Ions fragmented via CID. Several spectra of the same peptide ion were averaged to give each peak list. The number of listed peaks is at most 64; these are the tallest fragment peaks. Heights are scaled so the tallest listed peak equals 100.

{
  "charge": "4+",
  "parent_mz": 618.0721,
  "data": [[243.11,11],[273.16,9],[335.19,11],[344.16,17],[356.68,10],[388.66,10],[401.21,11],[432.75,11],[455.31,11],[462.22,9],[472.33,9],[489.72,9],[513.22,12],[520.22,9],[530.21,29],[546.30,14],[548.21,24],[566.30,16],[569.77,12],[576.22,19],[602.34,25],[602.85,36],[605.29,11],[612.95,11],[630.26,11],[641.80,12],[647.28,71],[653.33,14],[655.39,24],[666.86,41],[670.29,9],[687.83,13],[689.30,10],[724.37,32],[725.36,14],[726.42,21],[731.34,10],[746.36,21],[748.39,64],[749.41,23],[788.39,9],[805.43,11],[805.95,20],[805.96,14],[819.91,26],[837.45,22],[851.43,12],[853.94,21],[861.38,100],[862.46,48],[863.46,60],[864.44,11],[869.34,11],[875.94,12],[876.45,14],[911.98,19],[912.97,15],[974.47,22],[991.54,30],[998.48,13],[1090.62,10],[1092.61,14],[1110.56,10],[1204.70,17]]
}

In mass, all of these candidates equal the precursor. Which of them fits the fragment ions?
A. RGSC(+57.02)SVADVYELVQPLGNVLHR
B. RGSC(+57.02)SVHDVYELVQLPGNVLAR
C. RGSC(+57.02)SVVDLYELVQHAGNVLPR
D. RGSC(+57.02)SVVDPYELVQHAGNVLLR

C
b and y ions matched to peaks: 5 for A, 5 for B, 15 for C and 7 for D.

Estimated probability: 0.99
What each peak is:
655.39 y6
726.42 y7
863.46 y8
991.54 y9
1090.62 y10
602.34 y11^2
666.86 y12^2
748.39 y13^2
862.46 y15^2
911.98 y16^2
548.21 b5
647.28 b6
746.36 b7
861.38 b8
974.47 b9
853.94 y15-NH3^2
530.21 b5-H2O
630.26 b6-NH3
731.34 b13-NH3^2
273.16 a3
520.22 a5
243.11 int AGN
602.85 y11^2 iso1